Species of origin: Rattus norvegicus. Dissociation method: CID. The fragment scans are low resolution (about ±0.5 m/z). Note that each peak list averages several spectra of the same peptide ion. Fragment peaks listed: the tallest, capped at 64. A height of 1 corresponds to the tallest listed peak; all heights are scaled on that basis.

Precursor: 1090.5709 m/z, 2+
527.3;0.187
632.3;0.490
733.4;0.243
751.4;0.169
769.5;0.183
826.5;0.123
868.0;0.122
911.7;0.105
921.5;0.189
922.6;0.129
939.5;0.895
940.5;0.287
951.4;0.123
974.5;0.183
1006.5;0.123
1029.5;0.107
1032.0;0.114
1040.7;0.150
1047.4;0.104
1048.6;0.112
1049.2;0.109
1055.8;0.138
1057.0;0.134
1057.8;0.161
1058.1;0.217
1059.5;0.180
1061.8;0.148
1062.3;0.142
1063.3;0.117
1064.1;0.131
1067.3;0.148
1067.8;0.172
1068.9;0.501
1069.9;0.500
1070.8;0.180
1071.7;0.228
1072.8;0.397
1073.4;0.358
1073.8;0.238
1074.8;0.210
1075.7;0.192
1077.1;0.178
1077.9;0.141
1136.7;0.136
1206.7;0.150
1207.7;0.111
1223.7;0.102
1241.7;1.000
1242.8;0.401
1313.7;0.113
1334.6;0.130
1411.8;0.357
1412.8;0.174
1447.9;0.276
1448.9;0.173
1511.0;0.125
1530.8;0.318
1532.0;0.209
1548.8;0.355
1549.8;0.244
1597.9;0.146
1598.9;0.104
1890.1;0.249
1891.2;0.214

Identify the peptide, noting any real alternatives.
AVFQHSVGLPGLGALTPEDGKS (firm)

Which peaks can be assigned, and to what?
632.3 is y(6), 733.4 is y(7), 751.4 is b(7)-H2O, 769.5 is b(7), 826.5 is b(8), 868.0 is y(18)^2+, 921.5 is b(9)-H2O, 939.5 is b(9), 940.5 is b(9) iso1, 974.5 is y(10), 1206.7 is b(12), 1207.7 is b(12) iso1, 1223.7 is y(13)-H2O, 1241.7 is y(13), 1242.8 is y(13) iso1, 1411.8 is y(15), 1412.8 is y(15) iso1, 1447.9 is b(15), 1448.9 is b(15) iso1, 1511.0 is y(16), 1530.8 is b(16)-H2O, 1532.0 is b(16)-H2O iso1, 1548.8 is b(16), 1549.8 is b(16) iso1, 1597.9 is y(17), 1598.9 is y(17) iso1, 1890.1 is b(19), 1891.2 is b(19) iso1

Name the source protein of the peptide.
Protein ABHD1 (Abhd1, Q5RK23), residues 391 to 412.

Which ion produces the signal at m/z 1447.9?
The identity of the m/z 1447.9 peak is b(15): the first 15 residues (AVFQHSVGLPGLGAL), charge 1+.